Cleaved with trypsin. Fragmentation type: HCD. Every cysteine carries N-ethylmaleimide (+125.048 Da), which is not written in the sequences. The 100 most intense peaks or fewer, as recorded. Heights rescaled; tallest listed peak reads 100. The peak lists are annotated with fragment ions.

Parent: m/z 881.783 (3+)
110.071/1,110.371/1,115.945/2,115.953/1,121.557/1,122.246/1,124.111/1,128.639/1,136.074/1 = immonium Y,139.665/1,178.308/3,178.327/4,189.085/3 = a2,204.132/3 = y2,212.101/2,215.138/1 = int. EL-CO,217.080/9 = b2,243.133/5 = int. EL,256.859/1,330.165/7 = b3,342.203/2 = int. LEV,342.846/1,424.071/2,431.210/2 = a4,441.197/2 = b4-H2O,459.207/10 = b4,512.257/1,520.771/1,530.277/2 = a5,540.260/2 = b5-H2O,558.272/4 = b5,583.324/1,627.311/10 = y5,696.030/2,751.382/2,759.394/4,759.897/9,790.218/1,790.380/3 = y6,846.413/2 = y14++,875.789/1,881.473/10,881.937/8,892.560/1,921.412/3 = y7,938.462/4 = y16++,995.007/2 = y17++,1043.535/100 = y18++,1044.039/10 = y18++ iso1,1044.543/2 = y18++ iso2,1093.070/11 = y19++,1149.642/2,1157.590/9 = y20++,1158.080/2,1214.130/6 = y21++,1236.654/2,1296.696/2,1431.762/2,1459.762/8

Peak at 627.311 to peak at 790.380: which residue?
The spacing comes out at 163.069. That corresponds to tyrosine (Y), residue mass 163.063.

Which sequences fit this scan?
SELEVPIAIRPTSETVMYPYYGK
Posterior probability: 99%

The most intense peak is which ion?
You are looking at y18++ at m/z 1043.535, which corresponds to the last 18 residues (PIAIRPTSETVMYPYYGK), charge 2+.

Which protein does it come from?
proline--tRNA ligase (Rt10032_c03g1373, A0A511KBP8, Rhodotorula toruloides), residues 304 to 326; number of other genes with the same peptide: 2.